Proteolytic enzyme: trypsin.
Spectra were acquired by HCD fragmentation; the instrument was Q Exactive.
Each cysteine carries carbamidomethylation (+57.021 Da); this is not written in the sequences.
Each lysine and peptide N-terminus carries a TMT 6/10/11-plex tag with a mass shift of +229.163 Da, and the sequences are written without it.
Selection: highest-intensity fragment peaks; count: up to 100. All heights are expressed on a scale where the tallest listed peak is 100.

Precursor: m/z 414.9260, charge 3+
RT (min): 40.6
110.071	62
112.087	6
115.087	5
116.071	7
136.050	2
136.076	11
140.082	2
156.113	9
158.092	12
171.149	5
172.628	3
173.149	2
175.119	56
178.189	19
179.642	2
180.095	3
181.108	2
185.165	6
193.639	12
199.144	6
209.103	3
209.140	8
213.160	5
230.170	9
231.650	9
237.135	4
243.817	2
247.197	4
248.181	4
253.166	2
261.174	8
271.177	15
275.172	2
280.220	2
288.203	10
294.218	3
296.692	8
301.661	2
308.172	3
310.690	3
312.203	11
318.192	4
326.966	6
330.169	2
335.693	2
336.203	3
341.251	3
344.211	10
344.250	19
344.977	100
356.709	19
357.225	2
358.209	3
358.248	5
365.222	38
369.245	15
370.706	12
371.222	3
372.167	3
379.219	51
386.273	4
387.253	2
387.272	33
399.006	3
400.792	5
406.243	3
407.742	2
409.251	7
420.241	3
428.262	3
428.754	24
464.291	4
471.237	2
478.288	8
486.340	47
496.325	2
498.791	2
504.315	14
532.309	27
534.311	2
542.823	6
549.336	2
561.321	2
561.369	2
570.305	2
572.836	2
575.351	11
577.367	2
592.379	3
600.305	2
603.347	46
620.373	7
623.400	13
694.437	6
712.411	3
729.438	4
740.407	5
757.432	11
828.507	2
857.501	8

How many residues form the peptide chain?
The peptide has 8 residues.

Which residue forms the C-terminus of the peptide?
Arginine, i.e. R.

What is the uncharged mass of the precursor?
Result 1241.756 Da; calc: (m/z − 1.00728) × 3.

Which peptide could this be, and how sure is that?
RYAHVVLR
Est. probability: 99%

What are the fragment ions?
110.071 immonium H; 175.119 y1; 379.219 b4++; 486.340 y4; 603.347 b3-NH3; 387.272 y3; 532.309 b2-NH3; 428.754 b5++; 271.177 y2-NH3; 623.400 y5; 158.092 y1-NH3; 370.706 b4-NH3++; 193.639 b1++; 136.076 immonium Y; 757.432 b4; 312.203 y5++; 288.203 y2; 230.170 intact tag; 209.140 internal HV-CO; 478.288 b6++; 857.501 y7; 409.251 precursor-NH3+++; 620.373 b3; 694.437 y6; 112.087 immonium R-NH3; 185.165 internal VL-CO; 199.144 internal VV; 740.407 b4-NH3; 213.160 internal VL; 171.149 internal VV-CO; 386.273 b1; 237.135 internal HV; 729.438 a4; 308.172 internal AHV; 372.167 internal YAH; 209.103 internal AH; 592.379 a3; 336.203 internal HVV; 310.690 b3++; 420.241 b5-NH3++; 181.108 internal AH-CO; 549.336 b2; 275.172 b2++; 471.237 internal YAHV

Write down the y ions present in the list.
y1, y2, y3, y4, y5, y6 and y7.

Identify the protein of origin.
Small ribosomal subunit protein uS13 (RPS18, P62269), residues 39 to 46.